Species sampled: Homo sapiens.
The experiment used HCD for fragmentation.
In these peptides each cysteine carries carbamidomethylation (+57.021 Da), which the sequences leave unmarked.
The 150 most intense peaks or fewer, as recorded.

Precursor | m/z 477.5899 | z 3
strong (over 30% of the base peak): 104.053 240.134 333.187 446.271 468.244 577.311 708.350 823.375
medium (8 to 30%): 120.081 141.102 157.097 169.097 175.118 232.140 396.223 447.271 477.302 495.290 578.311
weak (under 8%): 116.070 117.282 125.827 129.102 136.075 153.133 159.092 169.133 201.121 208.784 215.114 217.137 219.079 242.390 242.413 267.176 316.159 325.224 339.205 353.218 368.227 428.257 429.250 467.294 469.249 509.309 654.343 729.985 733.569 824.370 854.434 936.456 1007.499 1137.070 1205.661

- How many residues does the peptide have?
  Length: 14 residues.

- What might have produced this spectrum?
  VGVPAALDMMLTGR (prob. 0.99)

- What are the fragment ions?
  104.053 imm M | 129.102 a2 | 141.102 internal PA-28 | 157.097 b2 | 169.097 internal PA | 175.118 y1 | 215.114 y2-17 | 232.140 y2 | 240.134 internal PAA | 316.159 y3-17 | 325.224 a4 | 333.187 y3 | 353.218 b4 | 428.257 y4-18 | 446.271 y4 | 447.271 y4 iso1 | 467.294 a6 | 468.244 internal PAALD | 469.249 internal PAALD iso1 | 495.290 b6 | 577.311 y5 | 578.311 y5 iso1 | 708.350 y6 | 823.375 y7 | 854.434 b9 | 936.456 y8 | 1007.499 y9